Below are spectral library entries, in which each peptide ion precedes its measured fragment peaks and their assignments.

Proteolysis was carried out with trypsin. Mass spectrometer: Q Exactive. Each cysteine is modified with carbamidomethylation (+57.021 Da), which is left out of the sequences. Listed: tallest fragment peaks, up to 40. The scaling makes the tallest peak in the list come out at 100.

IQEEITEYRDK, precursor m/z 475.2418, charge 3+
101.071; 12 <Q immonium> / 102.055; 39 <E immonium> / 110.072; 32 / 115.087; 9 / 120.081; 17 / 129.066; 17
129.103; 71 <y1-H2O> / 130.050; 10 / 130.087; 29 <y1-NH3> / 131.119; 34 / 136.076; 39 <Y immonium> / 147.113; 24 <y1>
175.120; 23 / 195.077; 16 / 197.129; 21 / 201.124; 100 / 212.104; 12 / 213.088; 23
215.140; 24 / 225.124; 16 <b2-NH3> / 229.118; 32 / 231.099; 33 / 237.136; 13 / 240.098; 16
241.082; 27 / 249.099; 38 / 259.093; 20 / 365.194; 23 / 369.142; 13 / 383.241; 20
453.211; 16 / 581.305; 54 <y4> / 610.369; 44 / 648.299; 14 / 684.304; 16 / 710.345; 38 <y5>
723.451; 25 / 794.368; 16 <y6-NH3> / 811.397; 98 <y6> / 924.474; 22 <y7>
Chance of being right: 0.99

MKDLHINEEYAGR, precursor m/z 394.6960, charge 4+
100.050; 5 / 102.056; 25 <E immonium> / 104.054; 22 <M immonium> / 110.072; 21 <H immonium> / 111.056; 7 / 112.088; 5 <R-NH3 immonium>
115.087; 5 / 116.071; 10 / 119.050; 15 / 129.103; 49 / 130.087; 6 / 136.076; 100 <Y immonium>
147.113; 10 / 158.093; 24 <y1-NH3> / 172.108; 5 / 173.092; 4 / 175.120; 29 <y1> / 185.166; 44
207.114; 4 / 213.161; 7 / 215.115; 13 <y2-NH3> / 217.082; 8 / 230.151; 5 / 232.141; 45 <y2>
248.161; 19 / 251.151; 8 <LH internal> / 286.153; 6 <y3-NH3> / 303.178; 77 <y3> / 330.166; 8 / 361.245; 12
366.178; 19 <DLH internal> / 375.169; 4 <b3> / 431.215; 6 / 466.241; 23 <y4> / 577.323; 46 / 593.303; 5
625.312; 16 <b5> / 676.389; 18 / 722.343; 7 / 852.421; 7
Chance of being right: 0.98

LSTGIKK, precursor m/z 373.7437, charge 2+
125.108; 5 / 128.107; 2 / 129.103; 100 <y1-H2O> / 130.087; 14 <y1-NH3> / 143.118; 4 / 147.113; 16 <y1>
155.118; 10 / 161.091; 2 / 171.077; 2 / 173.129; 22 <a2> / 175.119; 2 / 201.124; 9 <b2>
209.093; 2 / 228.098; 13 <STG-H2O internal> / 240.137; 2 / 242.186; 5 / 246.109; 8 <STG internal> / 257.197; 8 <y2-H2O>
264.680; 2 <y5-H2O++> / 270.977; 6 / 275.209; 30 <y2> / 285.010; 25 / 287.008; 67 / 301.061; 5
305.018; 4 / 313.190; 2 / 331.198; 7 <a4> / 341.182; 2 <b4-H2O> / 355.070; 8 / 357.069; 19
359.192; 4 <b4> / 388.292; 2 <y3> / 443.550; 3 / 445.315; 13 <y4> / 505.298; 2 / 546.362; 22 <y5>
580.346; 5 / 615.383; 3 <y6-H2O> / 620.342; 2 / 633.395; 46 <y6>
Chance of being right: 0.98

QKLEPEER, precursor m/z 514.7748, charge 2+
101.071; 3 <a1> / 102.055; 3 <E immonium> / 112.087; 4 <R-NH3 immonium> / 116.071; 2 / 128.082; 8 / 129.103; 93
158.093; 3 <y1-NH3> / 175.119; 24 <y1> / 194.130; 2 / 195.113; 5 / 221.141; 2 / 222.125; 11
227.103; 6 <EP internal> / 239.151; 46 <b2-H2O> / 240.134; 34 <b2-NH3> / 243.134; 2 <LE internal> / 270.181; 2 / 287.137; 5 <y2-NH3>
304.163; 37 <y2> / 325.224; 3 / 334.226; 2 / 335.209; 18 / 351.167; 7 / 352.234; 2 <b3-H2O>
353.217; 10 <b3-NH3> / 356.145; 4 <EPE internal> / 370.244; 3 <b3> / 433.205; 2 <y3> / 443.437; 3 / 481.277; 6 <b4-H2O>
482.263; 3 <b4-NH3> / 495.222; 2 / 506.267; 3 / 512.249; 2 <y4-H2O> / 530.259; 100 <y4> / 641.290; 13 <y5-H2O>
659.298; 23 <y5> / 664.490; 2 / 772.386; 85 <y6> / 1010.530; 24
Chance of being right: 0.99

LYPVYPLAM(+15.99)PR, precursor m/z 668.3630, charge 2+
110.072; 3 / 119.050; 4 / 120.081; 6 / 129.103; 12 / 136.076; 90 <Y immonium> / 169.134; 99
183.149; 7 / 197.129; 90 / 200.140; 4 / 207.114; 3 / 211.145; 6 / 233.129; 4
249.161; 27 <a2> / 255.146; 8 <y2-NH3> / 261.124; 5 / 270.156; 5 / 272.172; 6 <y2> / 277.155; 14 <b2>
282.181; 4 <PLA internal> / 359.029; 6 / 360.192; 22 <YPV internal> / 365.219; 3 / 374.207; 5 <b3> / 426.244; 4 <y4-CH4SO>
429.218; 3 <PLAM(+15.99) internal> / 432.227; 3 <y7++> / 487.263; 7 / 490.245; 7 <y4> / 539.333; 6 <y5-CH4SO> / 603.331; 8 <y5>
619.356; 4 / 636.385; 95 <y6-CH4SO> / 700.384; 100 <y6> / 799.448; 65 <y7-CH4SO> / 863.446; 33 <y7> / 898.517; 11 <y8-CH4SO>
899.507; 5 <b8-H2O> / 962.512; 6 <y8> / 995.567; 53 <y9-CH4SO> / 1059.559; 5 <y9>
Chance of being right: 0.99